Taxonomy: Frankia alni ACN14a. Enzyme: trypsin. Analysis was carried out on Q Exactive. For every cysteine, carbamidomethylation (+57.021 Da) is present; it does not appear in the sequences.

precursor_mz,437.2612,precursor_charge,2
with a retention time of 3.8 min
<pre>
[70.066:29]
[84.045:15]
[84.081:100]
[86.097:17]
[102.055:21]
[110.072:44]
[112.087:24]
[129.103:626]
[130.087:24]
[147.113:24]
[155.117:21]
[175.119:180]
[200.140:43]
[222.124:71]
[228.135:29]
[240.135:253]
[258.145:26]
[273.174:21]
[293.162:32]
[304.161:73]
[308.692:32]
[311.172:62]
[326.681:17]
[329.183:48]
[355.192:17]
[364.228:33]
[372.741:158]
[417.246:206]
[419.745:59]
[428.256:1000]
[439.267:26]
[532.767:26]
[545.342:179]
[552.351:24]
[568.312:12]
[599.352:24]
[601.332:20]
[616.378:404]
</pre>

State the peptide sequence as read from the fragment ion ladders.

A precursor at m/z 437.2612 with charge 2+ means a neutral mass of 872.508 Da.

y ions read from the C-terminal end; the starting point is water plus a proton (19.018):
y1 175.119: +156.101 = R
y2 304.161: +129.042 = E
y3 417.246: +113.085 = L/I
y4 545.342: +128.096 = K
y5 616.378: +71.036 = A
Whole peptide (MH+) minus the last y ion: 257.14 = a gap, perhaps E + K, or R + T

Beginning at a proton (1.007), read the b ions from the N-terminus:
b2 258.145: +257.138 = a gap, perhaps E + K, or R + T
b3 329.183: +71.038 = A

Result: <gap 257.138>AKLER, incomplete where a mass is shown. L = Leu or Ile.

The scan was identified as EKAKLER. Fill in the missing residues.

257.138 Da is EK, whose residues add up to 257.138.
Its calculated mass is 872.508 Da, and the precursor gives 872.508.

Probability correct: 0.99
Labelled peaks: 175.119: y1; 304.161: y2; 417.246: y3; 545.342: y4; 273.174: y4 2+; 616.378: y5; 308.692: y5 2+; 372.741: y6 2+; 258.145: b2; 329.183: b3; 599.352: y5-NH3; 364.228: y6-NH3 2+; 240.135: b2-H2O; 311.172: b3-H2O; 439.267: b4-H2O; 552.351: b5-H2O; 102.055: a1; 428.256: parent-H2O 2+; 200.140: int. KA; 84.045: imm(E-H2O); 84.081: imm(K-NH3); 86.097: imm(L/I); 112.087: imm(R-NH3)